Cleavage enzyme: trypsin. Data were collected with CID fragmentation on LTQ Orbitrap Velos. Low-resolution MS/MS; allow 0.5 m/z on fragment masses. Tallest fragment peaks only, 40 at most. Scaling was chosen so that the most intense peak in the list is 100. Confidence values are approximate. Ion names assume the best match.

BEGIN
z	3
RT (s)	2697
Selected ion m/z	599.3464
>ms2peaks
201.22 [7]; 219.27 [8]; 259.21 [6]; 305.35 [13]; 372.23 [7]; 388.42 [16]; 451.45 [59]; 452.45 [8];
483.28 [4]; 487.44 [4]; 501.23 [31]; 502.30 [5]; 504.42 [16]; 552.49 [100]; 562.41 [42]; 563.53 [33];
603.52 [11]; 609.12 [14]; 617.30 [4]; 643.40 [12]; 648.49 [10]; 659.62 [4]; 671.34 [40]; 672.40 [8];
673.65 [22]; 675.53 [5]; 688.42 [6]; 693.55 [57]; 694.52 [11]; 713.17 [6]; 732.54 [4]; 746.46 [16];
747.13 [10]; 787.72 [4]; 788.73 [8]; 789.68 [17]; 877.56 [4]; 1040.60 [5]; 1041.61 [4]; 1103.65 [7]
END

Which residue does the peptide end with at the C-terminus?
Lysine, written K.

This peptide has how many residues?
It contains 10 residues.

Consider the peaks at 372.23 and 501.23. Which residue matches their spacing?
The gap comes to 129.00. The residue that fits is glutamate (E), residue mass 129.04.

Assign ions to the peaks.
y1 +K(itraq8) 451.45; y3 +LE 693.55; y6^2+ +VAK(itraq8) 648.49; y7^2+ +E 713.17; b3 +(ac)-AEE 372.23; b4 +E 501.23; b6 +VA 671.34; b7 +K(itraq8) 1103.65; b7^2+ 552.49; b8^2+ +L 609.12; b9^2+ +E 673.65; y3-18 675.53; b4-18 483.28; a6 643.40; y1 iso1 452.45; b4 iso1 502.30; b6 iso1 672.40; y3 iso1 694.52

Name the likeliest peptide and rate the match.
(ac)-AEEEVAK(itraq8)LEK(itraq8)
P(correct): 99%

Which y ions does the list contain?
y1, y3, y6 and y7.

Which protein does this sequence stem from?
Rabankyrin-5 (Ankfy1, D4A1J6, Rattus norvegicus), residues 2 to 11.